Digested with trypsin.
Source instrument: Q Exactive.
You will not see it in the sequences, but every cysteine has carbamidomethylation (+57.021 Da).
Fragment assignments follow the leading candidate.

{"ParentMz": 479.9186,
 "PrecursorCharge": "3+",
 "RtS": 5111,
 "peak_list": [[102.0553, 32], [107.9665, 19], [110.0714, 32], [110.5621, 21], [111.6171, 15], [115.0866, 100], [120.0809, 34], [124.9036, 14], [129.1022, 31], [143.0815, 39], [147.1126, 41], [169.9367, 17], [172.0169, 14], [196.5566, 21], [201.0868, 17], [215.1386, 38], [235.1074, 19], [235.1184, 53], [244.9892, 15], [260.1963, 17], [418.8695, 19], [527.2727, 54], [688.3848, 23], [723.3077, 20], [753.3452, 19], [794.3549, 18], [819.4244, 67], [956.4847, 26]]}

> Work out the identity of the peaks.
m/z 147.1126: y1
m/z 260.1963: y2
m/z 688.3848: y6
m/z 819.4244: y7
m/z 956.4847: y8
m/z 527.2727: y9++
m/z 143.0815: b2
m/z 129.1022: y1-H2O
m/z 115.0866: a2
m/z 201.0868: AE internal
m/z 235.1184: PH internal
m/z 723.3077: PHMDIE internal
m/z 102.0553: imm E
m/z 110.0714: imm H

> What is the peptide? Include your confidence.
AAELPHMDIEALK, 99%

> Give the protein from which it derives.
Ribosomal protein (RPL10A, A0A671YH18), residues 78 to 90.

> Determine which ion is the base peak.
The identity of the m/z 115.0866 peak is a2: the first 2 residues (AA), charge 1+, minus CO.

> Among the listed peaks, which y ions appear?
y1, y2, y6, y7, y8 and y9.

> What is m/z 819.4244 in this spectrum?
The signal at m/z 819.4244 is annotated y7: the last 7 residues (MDIEALK), charge 1+.